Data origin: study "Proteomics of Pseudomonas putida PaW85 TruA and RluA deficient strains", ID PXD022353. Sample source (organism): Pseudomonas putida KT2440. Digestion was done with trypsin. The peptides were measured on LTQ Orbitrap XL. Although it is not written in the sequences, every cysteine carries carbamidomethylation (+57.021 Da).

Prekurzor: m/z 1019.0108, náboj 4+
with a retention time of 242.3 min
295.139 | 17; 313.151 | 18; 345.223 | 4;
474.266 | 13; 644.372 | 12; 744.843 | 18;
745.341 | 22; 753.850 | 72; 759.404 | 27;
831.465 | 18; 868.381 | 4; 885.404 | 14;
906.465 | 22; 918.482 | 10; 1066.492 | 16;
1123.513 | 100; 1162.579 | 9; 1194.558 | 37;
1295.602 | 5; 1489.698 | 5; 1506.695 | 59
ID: TNLGQNAGEPNLLDVLSPDKYTILPNTAGCFDAVEAVR [strong]
Calculated mass: 4072.0212 Da | Error: -1.7 ppm | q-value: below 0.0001 | Organism: Pseudomonas putida | Measured neutral mass: 4072.014 Da
Peak identities:
mz,ion
295.139,internal-PNT-H2O
313.151,internal-PNT
345.223,y3+
474.266,y4+
644.372,y6+
744.843,y14-H2O++
745.341,y14-NH3++
753.850,y14++
759.404,y7+
868.381,b9-NH3+
885.404,b9+
906.465,y8+
1066.492,y9+
1123.513,y10+
1162.579,b22-NH3++
1194.558,y11+
1295.602,y12+
1506.695,y14+